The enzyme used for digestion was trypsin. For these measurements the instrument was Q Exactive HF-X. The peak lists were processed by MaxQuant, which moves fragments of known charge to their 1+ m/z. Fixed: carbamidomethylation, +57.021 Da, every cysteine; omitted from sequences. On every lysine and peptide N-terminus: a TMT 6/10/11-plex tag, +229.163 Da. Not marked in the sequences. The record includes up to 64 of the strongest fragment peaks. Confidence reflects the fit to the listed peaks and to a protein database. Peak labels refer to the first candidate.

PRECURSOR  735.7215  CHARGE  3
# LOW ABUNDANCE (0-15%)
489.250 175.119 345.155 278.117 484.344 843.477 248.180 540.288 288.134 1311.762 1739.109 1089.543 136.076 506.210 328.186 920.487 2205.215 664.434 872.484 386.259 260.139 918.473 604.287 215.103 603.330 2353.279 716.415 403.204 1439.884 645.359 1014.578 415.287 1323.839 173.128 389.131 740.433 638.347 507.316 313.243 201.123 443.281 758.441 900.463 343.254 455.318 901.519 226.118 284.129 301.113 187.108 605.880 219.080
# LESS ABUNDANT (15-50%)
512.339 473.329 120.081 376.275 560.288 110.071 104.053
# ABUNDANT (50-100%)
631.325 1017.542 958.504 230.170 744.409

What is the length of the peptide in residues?
Its length is 17 residues.

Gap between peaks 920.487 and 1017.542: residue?
The residue matching the gap of 97.055 is proline (P), residue mass 97.053.

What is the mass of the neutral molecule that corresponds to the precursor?
2204.143 Da, obtained as 3 × (m/z − 1.00728).

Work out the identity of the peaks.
{"y2 +CV": 278.117, "y4 +PM": 506.210, "y6 +GK": 920.487, "y7 +P": 1017.542, "b3 +SGD": 489.250, "b4 +A": 560.288, "b5 +A": 631.325, "b6 +I": 744.409, "b7 +V": 843.477, "b8 +D": 958.504, "b9 +M": 1089.543, "a5": 603.330, "a6": 716.415, "int(VD-CO)": 187.108, "int(VD)": 215.103, "int(IVD)": 328.186, "int(PMC)": 389.131, "int(GK)": 415.287, "int(KP)": 455.318, "int(PGK)": 512.339, "int(PGKPM)": 740.433, "int(PGKPMC)": 900.463, "immonium M": 104.053, "tag ion": 230.170}

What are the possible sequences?
SGDAAIVDMVPGKPMCV (0.99)

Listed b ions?
b3, b4, b5, b6, b7, b8 and b9.

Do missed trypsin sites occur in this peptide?
Missed cleavages: none.

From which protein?
Elongation factor 1-alpha 1 (EEF1A1, P68104), residues 396 to 412 (other genes whose proteins hold it: 1).

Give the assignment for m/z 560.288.
mz=560.288; ion=b4; description=the first 4 residues (SGDA), charge 1+